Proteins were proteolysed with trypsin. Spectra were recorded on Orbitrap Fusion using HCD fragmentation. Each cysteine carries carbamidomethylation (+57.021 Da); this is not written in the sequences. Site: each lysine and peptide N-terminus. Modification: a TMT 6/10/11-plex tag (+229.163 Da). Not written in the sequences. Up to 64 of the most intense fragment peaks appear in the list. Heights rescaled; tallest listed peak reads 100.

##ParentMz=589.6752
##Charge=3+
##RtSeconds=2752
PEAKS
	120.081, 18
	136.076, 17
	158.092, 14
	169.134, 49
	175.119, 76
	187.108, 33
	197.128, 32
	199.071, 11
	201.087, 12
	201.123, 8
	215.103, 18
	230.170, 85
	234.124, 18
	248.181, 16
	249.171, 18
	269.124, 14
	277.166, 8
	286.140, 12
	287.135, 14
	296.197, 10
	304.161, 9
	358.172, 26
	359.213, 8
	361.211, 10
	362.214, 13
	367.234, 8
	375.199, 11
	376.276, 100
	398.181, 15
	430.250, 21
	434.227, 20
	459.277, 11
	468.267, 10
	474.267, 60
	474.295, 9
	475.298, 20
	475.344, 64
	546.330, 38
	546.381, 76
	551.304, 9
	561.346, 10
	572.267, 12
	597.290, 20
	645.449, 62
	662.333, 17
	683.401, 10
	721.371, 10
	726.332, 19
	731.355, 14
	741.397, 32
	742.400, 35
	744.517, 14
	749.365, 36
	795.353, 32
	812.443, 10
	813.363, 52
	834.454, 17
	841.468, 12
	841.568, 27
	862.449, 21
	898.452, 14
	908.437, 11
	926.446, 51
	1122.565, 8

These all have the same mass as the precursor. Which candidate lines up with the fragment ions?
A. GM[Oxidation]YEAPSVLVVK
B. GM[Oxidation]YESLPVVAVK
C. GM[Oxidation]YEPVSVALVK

Candidate B.

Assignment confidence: 0.99
Peaks accounted for:
376.276,y(1)
230.170,intact tag
546.381,y(3)
475.344,y(2)
645.449,y(4)
813.363,b(5)
926.446,b(6)
749.365,b(5)-CH4SO
795.353,b(5)-H2O
841.568,y(6)
862.449,b(6)-CH4SO
434.227,b(2)
597.290,b(3)
726.332,b(4)
136.076,Y immonium
662.333,b(4)-CH4SO
898.452,a(6)
744.517,y(5)
908.437,b(6)-H2O
296.197,internal PVV
367.234,internal PVVA
1122.565,b(8)